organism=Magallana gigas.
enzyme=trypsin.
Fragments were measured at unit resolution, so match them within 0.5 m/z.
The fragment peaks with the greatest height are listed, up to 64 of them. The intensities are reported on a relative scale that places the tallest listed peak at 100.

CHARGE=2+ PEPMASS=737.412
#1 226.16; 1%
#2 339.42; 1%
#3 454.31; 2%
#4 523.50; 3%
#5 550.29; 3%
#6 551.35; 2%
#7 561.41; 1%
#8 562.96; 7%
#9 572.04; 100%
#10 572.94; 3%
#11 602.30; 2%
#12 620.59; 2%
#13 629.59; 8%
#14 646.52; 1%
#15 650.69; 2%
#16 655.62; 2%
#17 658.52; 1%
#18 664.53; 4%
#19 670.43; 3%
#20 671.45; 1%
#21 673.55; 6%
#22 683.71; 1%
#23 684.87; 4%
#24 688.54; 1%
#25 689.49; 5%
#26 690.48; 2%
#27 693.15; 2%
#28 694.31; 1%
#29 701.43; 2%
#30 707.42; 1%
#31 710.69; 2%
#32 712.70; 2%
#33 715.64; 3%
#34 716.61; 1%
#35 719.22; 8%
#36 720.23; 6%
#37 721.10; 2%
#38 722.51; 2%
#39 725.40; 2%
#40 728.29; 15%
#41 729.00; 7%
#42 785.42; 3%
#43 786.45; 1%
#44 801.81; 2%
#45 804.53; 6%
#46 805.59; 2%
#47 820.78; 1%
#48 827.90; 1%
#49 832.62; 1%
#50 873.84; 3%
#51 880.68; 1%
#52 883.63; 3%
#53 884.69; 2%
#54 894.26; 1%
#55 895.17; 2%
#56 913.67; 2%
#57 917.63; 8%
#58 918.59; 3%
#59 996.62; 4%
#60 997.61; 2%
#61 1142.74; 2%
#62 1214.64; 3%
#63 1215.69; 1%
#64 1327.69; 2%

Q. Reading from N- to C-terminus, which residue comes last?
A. Lysine, symbol K.

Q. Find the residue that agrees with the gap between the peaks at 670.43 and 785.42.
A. With a residue mass of 115.03, aspartate (D) matches the gap of 114.99.

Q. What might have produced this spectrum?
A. SEDPKIDKTTVLK
How sure: 99%

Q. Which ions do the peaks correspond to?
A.
m/z 523.50: y9++
m/z 561.41: y5+
m/z 572.04: y10++
m/z 629.59: y11++
m/z 670.43: b6+
m/z 689.49: y6+
m/z 690.48: y6+ isotope
m/z 728.29: precursor-H2O++
m/z 785.42: b7+
m/z 804.53: y7+
m/z 805.59: y7+ isotope
m/z 917.63: y8+
m/z 918.59: y8+ isotope
m/z 996.62: b9-H2O+
m/z 1142.74: y10+
m/z 1214.64: b11+
m/z 1215.69: b11+ isotope

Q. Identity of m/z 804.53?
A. For m/z 804.53, the assignment is y7+: the last 7 residues (DKTTVLK), charge 1+.

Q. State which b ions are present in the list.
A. b6, b7 and b11.

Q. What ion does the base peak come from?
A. The signal at m/z 572.04 corresponds to y10++, namely the last 10 residues (PKIDKTTVLK), charge 2+.

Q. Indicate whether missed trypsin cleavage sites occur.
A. Yes: after K5 and K8 (2 in all).